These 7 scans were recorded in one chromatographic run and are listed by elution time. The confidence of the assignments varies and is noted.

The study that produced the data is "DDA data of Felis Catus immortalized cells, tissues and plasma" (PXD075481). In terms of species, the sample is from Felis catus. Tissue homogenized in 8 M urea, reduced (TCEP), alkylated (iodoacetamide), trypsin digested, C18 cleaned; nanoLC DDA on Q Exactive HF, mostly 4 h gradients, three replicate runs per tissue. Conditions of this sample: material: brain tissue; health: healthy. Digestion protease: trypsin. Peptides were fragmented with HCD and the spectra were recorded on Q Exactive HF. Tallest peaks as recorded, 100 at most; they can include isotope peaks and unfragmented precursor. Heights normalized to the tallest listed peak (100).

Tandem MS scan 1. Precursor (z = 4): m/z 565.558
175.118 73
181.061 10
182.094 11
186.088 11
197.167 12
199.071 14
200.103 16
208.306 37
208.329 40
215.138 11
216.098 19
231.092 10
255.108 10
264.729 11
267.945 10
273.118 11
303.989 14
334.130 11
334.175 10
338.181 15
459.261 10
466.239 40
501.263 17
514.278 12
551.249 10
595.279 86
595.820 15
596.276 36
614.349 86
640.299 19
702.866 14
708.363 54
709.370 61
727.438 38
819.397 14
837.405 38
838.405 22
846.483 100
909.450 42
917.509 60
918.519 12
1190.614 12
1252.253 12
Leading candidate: KTAAELLQSQGSQAGGSQTLKR (90%)
Chemical formula: C93H163N31O34; Monoisotopic mass: 2258.1979 Da; Cleavages seen: 7 of 21; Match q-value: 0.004; From protein: Septin-type G domain-containing protein (SEPTIN6, A0ABI7VUJ0); Species: Felis catus
Peak annotations: 175.118 = y1, 186.088 = int AGG, 255.108 = int SQG-H2O, 273.118 = int SQG, 459.261 = y9++, 501.263 = b5, 514.278 = y10-H2O++, 614.349 = b6, 702.866 = y14++, 727.438 = b7, 846.483 = y8, 917.509 = y9, 918.519 = y9 M+1

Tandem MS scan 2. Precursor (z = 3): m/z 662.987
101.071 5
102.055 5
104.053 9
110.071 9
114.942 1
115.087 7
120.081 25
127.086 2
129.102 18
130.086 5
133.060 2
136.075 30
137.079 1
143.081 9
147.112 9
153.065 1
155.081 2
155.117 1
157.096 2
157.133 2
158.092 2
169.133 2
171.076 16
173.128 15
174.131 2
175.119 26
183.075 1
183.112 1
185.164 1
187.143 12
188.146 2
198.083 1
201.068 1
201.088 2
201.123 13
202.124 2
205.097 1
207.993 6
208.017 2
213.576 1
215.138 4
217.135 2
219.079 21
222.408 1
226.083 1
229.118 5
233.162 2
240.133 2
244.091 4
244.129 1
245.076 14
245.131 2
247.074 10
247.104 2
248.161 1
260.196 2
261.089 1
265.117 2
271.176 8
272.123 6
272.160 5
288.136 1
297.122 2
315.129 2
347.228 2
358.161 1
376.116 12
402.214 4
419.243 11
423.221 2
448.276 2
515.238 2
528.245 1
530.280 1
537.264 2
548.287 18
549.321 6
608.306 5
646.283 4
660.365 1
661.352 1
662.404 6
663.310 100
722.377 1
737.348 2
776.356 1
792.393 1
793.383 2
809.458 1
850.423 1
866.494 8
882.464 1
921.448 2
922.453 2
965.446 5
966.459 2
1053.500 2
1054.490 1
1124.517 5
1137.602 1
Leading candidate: AAEASGVEDQYGFLTTSIK (90%)
Chemical formula: C87H135N21O32; Monoisotopic mass: 1985.9582 Da; Cleavages seen: 8 of 18; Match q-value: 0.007; From protein: Microtubule associated protein 1B (MAP1B, A0ABI7Y8G7); Species: Felis catus
Peak annotations: 101.071 = immonium Q, 102.055 = immonium E, 115.087 = a2, 120.081 = immonium F, 129.102 = y1-H2O, 130.086 = y1-NH3, 136.075 = immonium Y, 137.079 = immonium Y M+1, 143.081 = b2, 147.112 = y1, 244.129 = a3, 260.196 = y2, 272.123 = b3, 347.228 = y3, 448.276 = y4, 549.321 = y5, 866.494 = y8
Probably mixed in: DMIDLEANFEK (2+), giving 247.074 = b2, 423.221 = y3, 537.264 = y4, 608.306 = y5, 737.348 = y6, 850.423 = y7

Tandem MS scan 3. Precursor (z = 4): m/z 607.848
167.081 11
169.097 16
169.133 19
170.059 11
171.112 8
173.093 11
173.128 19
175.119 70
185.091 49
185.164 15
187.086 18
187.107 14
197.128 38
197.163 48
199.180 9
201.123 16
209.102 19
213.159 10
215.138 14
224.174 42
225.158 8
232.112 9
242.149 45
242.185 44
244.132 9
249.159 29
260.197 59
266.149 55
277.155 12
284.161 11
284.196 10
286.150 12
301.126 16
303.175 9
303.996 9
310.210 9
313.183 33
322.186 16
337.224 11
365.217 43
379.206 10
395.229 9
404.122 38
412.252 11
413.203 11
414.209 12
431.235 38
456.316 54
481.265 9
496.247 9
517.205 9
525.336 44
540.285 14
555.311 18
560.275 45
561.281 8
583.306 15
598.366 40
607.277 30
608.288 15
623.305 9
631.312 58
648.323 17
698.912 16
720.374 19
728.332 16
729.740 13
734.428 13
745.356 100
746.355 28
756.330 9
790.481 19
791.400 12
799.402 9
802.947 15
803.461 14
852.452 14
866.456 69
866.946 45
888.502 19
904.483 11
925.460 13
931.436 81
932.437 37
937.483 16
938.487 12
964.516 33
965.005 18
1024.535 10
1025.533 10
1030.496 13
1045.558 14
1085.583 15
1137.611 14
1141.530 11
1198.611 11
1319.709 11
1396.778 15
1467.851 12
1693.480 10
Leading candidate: KLPSVEGLHAIVVSDRDGVPVIK (85%) / other (15%)
Chemical formula: C109H186N30O32; Monoisotopic mass: 2427.3849 Da; Cleavages seen: 8 of 22; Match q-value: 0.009; From protein: Ragulator complex protein LAMTOR3 (LAMTOR3, A0ABI7YZ97); Species: Felis catus
Peak annotations: 224.174 = b2-H2O, 225.158 = b2-NH3, 242.185 = b2, 260.197 = y2, 456.316 = y4, 525.336 = b5, 698.912 = y13++, 729.740 = y21+++, 734.428 = y14++, 802.947 = y15++, 1085.583 = y10, 1467.851 = y14

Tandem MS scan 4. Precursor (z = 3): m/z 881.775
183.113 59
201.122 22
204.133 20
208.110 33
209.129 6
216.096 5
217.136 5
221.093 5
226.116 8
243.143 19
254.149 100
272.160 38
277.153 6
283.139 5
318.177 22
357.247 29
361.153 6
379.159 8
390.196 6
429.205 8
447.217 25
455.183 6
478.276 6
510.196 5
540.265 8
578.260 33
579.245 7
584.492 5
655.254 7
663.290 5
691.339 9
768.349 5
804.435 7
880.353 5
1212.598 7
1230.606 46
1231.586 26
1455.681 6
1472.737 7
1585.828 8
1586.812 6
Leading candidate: unidentified

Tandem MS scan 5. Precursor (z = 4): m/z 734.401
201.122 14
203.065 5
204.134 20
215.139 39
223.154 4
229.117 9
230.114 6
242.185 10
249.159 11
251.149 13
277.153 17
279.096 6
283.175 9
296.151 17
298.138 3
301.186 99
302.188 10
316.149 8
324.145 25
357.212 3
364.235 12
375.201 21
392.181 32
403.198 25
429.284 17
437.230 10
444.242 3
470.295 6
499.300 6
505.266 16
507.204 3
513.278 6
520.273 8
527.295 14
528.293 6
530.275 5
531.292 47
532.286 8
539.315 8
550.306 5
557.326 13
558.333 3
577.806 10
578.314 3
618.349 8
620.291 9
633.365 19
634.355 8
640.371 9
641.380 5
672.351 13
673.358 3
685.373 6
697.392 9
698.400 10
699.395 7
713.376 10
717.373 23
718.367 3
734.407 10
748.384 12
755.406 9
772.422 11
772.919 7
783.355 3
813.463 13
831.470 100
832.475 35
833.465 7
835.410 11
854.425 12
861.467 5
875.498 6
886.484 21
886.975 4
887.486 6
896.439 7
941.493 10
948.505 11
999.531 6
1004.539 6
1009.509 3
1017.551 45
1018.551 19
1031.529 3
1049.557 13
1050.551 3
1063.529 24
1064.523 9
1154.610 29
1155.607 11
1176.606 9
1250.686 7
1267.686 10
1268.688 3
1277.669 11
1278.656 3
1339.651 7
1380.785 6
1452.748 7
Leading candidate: unassigned

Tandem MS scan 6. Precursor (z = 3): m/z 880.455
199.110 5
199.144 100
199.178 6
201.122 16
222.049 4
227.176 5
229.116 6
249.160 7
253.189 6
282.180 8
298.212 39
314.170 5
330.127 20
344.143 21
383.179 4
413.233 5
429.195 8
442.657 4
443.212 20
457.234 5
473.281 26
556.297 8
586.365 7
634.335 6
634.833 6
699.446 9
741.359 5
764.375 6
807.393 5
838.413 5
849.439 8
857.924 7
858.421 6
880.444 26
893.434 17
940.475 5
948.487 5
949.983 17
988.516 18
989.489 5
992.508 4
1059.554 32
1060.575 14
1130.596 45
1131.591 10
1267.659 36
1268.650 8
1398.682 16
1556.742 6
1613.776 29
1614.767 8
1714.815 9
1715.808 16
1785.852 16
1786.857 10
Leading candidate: not identified

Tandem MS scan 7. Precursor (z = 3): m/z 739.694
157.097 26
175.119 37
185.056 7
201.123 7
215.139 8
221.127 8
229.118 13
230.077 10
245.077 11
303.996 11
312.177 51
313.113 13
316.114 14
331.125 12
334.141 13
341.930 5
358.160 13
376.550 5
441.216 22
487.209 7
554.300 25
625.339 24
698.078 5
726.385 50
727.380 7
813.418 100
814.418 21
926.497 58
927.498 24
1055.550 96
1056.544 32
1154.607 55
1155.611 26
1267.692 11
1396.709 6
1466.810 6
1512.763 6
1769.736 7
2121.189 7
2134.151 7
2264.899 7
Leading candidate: no confident match